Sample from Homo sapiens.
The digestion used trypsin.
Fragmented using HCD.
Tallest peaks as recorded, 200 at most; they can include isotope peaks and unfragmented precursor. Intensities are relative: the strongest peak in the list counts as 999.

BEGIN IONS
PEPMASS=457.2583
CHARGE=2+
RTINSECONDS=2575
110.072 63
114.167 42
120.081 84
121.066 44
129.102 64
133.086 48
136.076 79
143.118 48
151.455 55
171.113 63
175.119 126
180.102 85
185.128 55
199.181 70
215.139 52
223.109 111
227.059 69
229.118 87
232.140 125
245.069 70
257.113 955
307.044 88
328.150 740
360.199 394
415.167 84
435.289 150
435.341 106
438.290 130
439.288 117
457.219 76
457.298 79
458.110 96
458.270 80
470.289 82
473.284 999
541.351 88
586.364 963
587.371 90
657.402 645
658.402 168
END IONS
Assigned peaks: 473.284 y4, 586.364 y5, 257.113 b2, 328.150 b3, 657.402 y6, 360.199 y3, 658.402 y6 iso1, 175.119 y1, 232.140 y2, 587.371 y5 iso1, 229.118 a2, 171.113 internal VA, 185.128 internal AL, 143.118 internal VA-CO
Proposed sequence: (+42.01)-DVALLQGR - confident, 99%
Modifications: acetylation on the N-terminus | Chemical formula: C39H68N12O13 | Cleavages seen: 6 of 7 | Residues whose order the peaks leave open: D1-V2